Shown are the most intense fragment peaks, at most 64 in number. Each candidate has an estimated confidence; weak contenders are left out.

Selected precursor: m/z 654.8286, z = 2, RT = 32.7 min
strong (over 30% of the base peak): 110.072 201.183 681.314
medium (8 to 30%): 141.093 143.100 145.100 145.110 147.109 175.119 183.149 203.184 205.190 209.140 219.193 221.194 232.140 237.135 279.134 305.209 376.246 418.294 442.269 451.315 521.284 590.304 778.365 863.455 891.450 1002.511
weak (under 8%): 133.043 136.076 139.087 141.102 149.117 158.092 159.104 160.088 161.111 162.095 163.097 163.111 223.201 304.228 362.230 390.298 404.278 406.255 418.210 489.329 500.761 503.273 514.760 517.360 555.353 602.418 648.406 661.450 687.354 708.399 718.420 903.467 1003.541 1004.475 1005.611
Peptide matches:
  [iTRAQ8plex]-TDC[Carbamidomethyl]PIHVY	98%
Mods: an iTRAQ 8-plex tag on the N-terminus and carbamidomethylation on C3
Precursor mass error: -4.6 ppm
Observed mass: 1307.643 Da
Cleavage: one end was not made by the enzyme
Order not shown by the fragments: V7-Y8
Fragment assignments:
y3 418.210
b1 406.255
b2 521.284
b3 681.314
b4 778.365
b5 891.450
b6++ 514.760
b2-H2O 503.273
a5 863.455
immonium H 110.072
immonium C(cam) 133.043
immonium Y 136.076
whole tag 305.209

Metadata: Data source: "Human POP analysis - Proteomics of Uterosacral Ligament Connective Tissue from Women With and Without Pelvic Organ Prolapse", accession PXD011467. The biological source of the sample is Homo sapiens. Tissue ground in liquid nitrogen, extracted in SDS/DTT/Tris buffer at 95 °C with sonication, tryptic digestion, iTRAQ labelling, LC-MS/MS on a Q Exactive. Sample details: material: uterosacral ligament connective tissue. Cleaved with trypsin. The data come from Q Exactive.